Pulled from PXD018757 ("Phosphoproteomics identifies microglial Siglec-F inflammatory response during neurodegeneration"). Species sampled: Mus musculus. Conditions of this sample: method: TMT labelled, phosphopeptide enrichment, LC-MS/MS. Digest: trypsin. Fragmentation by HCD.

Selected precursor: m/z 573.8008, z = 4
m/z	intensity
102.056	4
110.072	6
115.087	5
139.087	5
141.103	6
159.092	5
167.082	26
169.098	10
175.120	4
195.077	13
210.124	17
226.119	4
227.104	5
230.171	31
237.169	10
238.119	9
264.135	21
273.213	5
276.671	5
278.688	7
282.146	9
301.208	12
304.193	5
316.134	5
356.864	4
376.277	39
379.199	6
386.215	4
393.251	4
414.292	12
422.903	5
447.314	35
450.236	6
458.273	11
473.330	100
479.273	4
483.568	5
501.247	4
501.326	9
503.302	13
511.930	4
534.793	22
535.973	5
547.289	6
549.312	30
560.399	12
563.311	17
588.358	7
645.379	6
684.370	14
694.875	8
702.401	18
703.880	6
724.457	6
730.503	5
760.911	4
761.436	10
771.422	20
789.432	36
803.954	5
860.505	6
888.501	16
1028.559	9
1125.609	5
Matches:
* (+229.16)-ALSSGGSVAS(+79.97)PPPSPAM(+15.99)PK(+229.16) (highly likely, 90%)
* (+229.16)-ALSSGGSVASPPPS(+79.97)PAM(+15.99)PK(+229.16) (less likely, 5%)
Same sequence; the site is what is uncertain.
Modifications: a TMT 6/10/11-plex tag on the N-terminus, phosphorylation on S10, oxidation on M17 and a TMT 6/10/11-plex tag on K19
Elemental formula: C91[13C]8H165N22[15N]2O33PS
Theoretical neutral mass: 2291.1638 Da
Mass error: +4.5 ppm
Taxon: Mus musculus
Neutral mass: 2291.174 Da
Assignments (top candidate):
int. PA-CO: 141.103
int. PA: 169.098
intact tag: 230.171
y(2)++: 237.169
int. PPS-H2O: 264.135
a(1)+: 273.213
int. PPS: 282.146
b(1)+: 301.208
int. PAM(+15.99): 316.134
y(1)+: 376.277
int. PPPS: 379.199
y(5)-NH3++: 386.215
b(2)+: 414.292
int. PPSPA: 450.236
y(2)+: 473.330
b(3)+: 501.326
int. PPPSPA: 547.289
b(4)+: 588.358
b(5)+: 645.379
b(6)+: 702.401
y(5)-CH4SO+: 724.457
a(7)+: 761.436
b(7)-H2O+: 771.422
b(7)+: 789.432
a(8)+: 860.505
b(8)+: 888.501
b(10)-H3PO4+: 1028.559
b(11)-H3PO4+: 1125.609